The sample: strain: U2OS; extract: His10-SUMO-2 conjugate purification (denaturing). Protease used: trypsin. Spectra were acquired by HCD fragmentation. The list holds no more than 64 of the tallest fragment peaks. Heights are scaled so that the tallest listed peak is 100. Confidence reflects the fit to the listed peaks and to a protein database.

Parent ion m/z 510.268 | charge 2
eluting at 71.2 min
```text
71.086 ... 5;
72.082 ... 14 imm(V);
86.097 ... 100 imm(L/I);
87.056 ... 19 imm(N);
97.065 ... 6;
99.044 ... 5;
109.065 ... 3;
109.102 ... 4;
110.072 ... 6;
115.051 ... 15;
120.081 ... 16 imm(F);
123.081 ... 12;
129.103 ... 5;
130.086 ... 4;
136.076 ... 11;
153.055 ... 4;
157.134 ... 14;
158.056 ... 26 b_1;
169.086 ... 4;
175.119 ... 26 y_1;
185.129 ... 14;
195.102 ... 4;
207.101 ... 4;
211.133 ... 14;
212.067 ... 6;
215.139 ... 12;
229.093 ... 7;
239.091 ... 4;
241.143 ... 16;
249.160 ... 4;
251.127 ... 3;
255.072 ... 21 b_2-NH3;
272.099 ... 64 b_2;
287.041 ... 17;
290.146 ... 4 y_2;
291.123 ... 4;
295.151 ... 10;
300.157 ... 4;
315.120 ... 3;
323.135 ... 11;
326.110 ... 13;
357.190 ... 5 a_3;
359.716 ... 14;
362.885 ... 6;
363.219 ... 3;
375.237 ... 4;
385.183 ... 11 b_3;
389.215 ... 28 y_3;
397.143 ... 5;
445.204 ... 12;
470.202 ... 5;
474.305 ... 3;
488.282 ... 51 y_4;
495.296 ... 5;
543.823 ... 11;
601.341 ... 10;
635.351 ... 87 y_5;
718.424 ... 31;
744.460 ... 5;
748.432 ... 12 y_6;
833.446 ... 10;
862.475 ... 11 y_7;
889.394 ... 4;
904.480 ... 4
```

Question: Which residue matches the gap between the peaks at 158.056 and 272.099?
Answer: That is a gap of 114.043, so it matches asparagine (N) (residue mass 114.043).

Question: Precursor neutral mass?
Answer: 1018.521 Da, i.e. (m/z − 1.00728) × 2.

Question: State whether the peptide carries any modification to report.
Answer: Yes. Modification list: carbamylation on the N-terminus.

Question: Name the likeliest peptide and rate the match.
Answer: [Carbamyl]-NNLFVVDR, probability 99%

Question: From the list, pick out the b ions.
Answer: b1, b2 and b3.

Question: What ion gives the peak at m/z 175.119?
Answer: Peak m/z 175.119 -> y_1: the last residue (R), charge 1+.